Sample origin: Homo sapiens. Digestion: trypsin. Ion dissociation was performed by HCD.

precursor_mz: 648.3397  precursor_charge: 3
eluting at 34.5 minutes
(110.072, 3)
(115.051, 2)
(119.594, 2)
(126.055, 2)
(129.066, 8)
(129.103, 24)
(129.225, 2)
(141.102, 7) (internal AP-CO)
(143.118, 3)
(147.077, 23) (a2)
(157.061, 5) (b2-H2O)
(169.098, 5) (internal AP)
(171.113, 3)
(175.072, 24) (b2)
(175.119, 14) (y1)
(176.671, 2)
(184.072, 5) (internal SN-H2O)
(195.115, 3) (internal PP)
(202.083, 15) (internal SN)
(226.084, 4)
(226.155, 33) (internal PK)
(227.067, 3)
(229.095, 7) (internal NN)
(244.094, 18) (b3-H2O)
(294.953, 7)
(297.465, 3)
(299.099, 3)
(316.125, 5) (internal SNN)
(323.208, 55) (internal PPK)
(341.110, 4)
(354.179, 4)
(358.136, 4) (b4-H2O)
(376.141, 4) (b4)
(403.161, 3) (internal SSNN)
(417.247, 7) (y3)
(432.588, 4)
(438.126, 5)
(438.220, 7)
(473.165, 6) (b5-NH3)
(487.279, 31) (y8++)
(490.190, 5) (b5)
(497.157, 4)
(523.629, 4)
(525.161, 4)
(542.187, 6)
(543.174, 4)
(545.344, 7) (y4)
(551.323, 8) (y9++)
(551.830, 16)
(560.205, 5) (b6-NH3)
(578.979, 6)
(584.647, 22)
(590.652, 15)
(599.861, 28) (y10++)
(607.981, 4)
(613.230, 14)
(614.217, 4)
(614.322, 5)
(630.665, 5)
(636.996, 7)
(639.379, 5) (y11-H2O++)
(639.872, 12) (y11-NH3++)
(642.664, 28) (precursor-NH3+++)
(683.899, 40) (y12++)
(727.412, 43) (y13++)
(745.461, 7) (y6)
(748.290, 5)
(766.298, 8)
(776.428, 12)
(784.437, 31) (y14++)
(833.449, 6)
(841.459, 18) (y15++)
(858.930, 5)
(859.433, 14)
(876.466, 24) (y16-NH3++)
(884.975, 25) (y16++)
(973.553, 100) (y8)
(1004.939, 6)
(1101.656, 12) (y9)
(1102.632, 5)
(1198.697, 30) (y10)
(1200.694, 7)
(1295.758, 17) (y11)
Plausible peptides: {"SSSNNSAPPKPMSLKIER": 0.99}
Share of listed intensity explained: 72%
From protein: T-complex protein 10A homolog 1 (TCP10L, Q8TDR4)
Location: 157-174
Measured neutral mass: 1941.997 Da